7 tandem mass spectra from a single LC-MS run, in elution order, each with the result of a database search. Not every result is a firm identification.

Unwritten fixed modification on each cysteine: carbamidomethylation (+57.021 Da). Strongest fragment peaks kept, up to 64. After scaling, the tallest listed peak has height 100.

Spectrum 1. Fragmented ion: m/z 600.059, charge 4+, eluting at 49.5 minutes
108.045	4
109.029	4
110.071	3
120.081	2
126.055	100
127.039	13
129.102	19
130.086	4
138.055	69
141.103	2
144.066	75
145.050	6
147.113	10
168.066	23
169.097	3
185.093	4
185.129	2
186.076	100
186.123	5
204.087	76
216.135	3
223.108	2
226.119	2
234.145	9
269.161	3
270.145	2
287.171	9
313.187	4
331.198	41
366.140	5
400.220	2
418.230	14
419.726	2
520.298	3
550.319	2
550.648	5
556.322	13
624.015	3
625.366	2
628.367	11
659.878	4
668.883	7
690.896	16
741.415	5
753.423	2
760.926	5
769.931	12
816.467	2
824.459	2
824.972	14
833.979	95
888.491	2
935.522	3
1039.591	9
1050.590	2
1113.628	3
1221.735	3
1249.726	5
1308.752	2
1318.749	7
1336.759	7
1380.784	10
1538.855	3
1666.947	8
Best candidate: KGTPAVSRIEPLSPSK and O-linked sugar of composition HexNAc2Hex2 (+730.264 Da), position not fixed by the fragments 90%
Fragment matches: {"HexNAc-H2O oxonium": 186.076, "Y0++": 833.979, "HexNAc oxonium": 204.087, "HexNAc fragment oxonium": 144.066, "HexNAc fragment oxonium": 138.055, "y3": 331.198, "HexNAc-2H2O oxonium": 168.066, "y1-H2O": 129.102, "y13++": 690.896, "y4": 418.230, "Y0+++": 556.322, "y15++": 769.931, "y6": 628.367, "y13": 1380.784, "y1": 147.113, "b10": 1039.591, "y2": 234.145, "b3": 287.171, "Y0": 1666.947, "b13-H2O": 1318.749, "b13": 1336.759, "b13++": 668.883, "HexHexNAc oxonium": 366.140, "y14++": 741.415, "b15++": 760.926, "b2": 186.123, "b12": 1249.726, "y3-H2O": 313.187, "internal SP": 185.093, "y1-NH3": 130.086, "b13-H2O++": 659.878, "y15": 1538.855, "b10++": 520.298, "Y1++": 935.522, "b2-NH3": 169.097, "y10": 1113.628, "Y1+++": 624.015, "a12": 1221.735, "b3-H2O": 269.161, "y2-H2O": 216.135, "b3-NH3": 270.145, "b12++": 625.366, "y4-H2O": 400.220}

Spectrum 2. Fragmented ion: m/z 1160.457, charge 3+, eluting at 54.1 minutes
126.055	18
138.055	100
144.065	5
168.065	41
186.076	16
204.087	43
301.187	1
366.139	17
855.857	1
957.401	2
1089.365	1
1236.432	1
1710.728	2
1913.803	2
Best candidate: no confident match

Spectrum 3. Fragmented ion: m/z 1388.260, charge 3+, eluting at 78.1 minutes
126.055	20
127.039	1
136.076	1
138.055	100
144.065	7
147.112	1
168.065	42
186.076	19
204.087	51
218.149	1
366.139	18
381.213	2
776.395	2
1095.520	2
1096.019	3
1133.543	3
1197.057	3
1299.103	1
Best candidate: YELRVDLEDFENNTAYAK with an N-glycan of about 1972 Da, composition not settled, taking the precursor as the M+1 isotope peak 90%
Fragment matches: {"HexNAc fragment oxonium": 138.055, "HexNAc oxonium": 204.087, "HexNAc-2H2O oxonium": 168.065, "HexNAc-H2O oxonium": 186.076, "HexHexNAc oxonium": 366.139, "HexNAc fragment oxonium": 144.065, "Y1++": 1197.057, "b9": 1133.543, "Y0++ 13C": 1096.019, "b6": 776.395, "y3": 381.213, "Y0++": 1095.520, "y2": 218.149, "y1": 147.112, "immonium Y": 136.076}

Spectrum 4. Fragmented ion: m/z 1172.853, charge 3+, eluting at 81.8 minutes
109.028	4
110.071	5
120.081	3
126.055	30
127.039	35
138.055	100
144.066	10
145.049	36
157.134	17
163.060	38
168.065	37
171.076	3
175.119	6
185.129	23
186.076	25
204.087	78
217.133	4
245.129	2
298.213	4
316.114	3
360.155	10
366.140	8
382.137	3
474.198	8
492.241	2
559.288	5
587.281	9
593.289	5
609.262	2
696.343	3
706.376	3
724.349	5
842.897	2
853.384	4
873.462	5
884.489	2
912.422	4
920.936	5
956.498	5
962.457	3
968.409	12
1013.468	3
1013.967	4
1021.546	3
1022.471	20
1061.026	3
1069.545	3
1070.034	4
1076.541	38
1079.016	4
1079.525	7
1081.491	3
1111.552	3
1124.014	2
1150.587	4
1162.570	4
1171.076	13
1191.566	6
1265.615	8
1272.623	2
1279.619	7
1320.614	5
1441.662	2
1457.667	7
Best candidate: ALLPFDNLHEDPCLLTN(HexNAc2Hex6)R 90%
Fragment matches: {"HexNAc fragment oxonium": 138.055, "HexNAc oxonium": 204.087, "HexNAc-2H2O oxonium": 168.065, "HexNAc-H2O oxonium": 186.076, "b2": 185.129, "a2": 157.134, "Y1++": 1171.076, "HexNAc fragment oxonium": 144.066, "internal PFD": 360.155, "internal PFDNL": 587.281, "b11": 1265.615, "internal PFDN": 474.198, "HexHexNAc oxonium": 366.140, "y1": 175.119, "y15++": 920.936, "immonium H": 110.071, "y7": 873.462, "b3": 298.213, "y15-NH3++": 912.422, "internal PF-CO": 217.133, "b10": 1150.587, "b9": 1021.546, "Y0++": 1069.545, "immonium F": 120.081, "internal HED": 382.137, "internal PF": 245.129, "Y2++": 1272.623, "b8": 884.489}

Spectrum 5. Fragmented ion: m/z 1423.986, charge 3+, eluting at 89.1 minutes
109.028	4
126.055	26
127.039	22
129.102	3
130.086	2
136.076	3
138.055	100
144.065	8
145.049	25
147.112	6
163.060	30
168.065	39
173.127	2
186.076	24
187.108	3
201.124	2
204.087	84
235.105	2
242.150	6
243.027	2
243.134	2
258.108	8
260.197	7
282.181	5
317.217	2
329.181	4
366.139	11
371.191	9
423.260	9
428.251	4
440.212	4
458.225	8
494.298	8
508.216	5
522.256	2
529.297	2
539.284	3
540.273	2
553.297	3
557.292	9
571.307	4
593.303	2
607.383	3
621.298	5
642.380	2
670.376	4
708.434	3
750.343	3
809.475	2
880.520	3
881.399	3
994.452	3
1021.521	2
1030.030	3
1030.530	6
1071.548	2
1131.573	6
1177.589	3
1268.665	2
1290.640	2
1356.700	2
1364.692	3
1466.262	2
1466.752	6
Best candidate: none found

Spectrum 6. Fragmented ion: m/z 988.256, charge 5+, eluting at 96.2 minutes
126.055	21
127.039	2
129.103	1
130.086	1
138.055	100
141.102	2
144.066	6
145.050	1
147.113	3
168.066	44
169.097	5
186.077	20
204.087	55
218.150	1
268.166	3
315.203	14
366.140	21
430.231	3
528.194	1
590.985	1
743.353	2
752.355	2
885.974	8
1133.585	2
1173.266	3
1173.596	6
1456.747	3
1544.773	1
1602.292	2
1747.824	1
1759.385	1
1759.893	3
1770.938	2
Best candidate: not identified

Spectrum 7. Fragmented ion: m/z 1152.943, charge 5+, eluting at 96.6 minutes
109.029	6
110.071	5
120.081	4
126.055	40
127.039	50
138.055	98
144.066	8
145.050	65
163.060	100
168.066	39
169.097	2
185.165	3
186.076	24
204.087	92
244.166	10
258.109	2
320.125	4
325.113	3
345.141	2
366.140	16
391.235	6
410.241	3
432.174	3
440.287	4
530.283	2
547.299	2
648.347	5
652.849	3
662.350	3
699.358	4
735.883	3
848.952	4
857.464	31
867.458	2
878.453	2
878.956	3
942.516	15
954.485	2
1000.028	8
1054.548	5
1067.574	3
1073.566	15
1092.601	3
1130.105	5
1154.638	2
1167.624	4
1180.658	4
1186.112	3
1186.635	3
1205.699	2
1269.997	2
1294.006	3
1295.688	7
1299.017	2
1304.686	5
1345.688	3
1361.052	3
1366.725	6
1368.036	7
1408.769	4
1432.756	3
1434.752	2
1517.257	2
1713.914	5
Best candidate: VLN(HexNAc2Hex9)LSHSLLDISSEQLFDGLPALQHLNLQGNHFPK with an M+1 precursor 90%
Fragment matches: {"HexNAc fragment oxonium": 138.055, "HexNAc oxonium": 204.087, "HexNAc-2H2O oxonium": 168.066, "y15++": 857.464, "HexNAc-H2O oxonium": 186.076, "HexHexNAc oxonium": 366.140, "y17++": 942.516, "y19++": 1073.566, "y2": 244.166, "y18++": 1000.028, "HexNAc fragment oxonium": 144.066, "y3": 391.235, "Y1+++": 1366.725, "y9": 1054.548, "y15": 1713.914, "y11": 1304.686, "y20++": 1130.105, "immonium H": 110.071, "y10": 1167.624, "immonium F": 120.081, "y6": 699.358, "internal FDG": 320.125, "b4": 440.287, "y15-NH3++": 848.952, "internal SSEQ": 432.174, "internal PALQ": 410.241, "y24++": 1345.688, "b10": 1092.601, "a2": 185.165, "y11++": 652.849, "y12": 1432.756, "internal PA": 169.097, "internal EQ": 258.109, "internal SEQ": 345.141, "Y0+++": 1299.017, "b11": 1205.699, "internal PALQH": 547.299}

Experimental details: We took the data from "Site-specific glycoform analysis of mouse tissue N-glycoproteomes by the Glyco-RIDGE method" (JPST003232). Organism of origin: Mus musculus. Experimental condition: material: spleen. Enzymatic digestion was performed using trypsin. Spectrometer: LTQ Orbitrap Velos.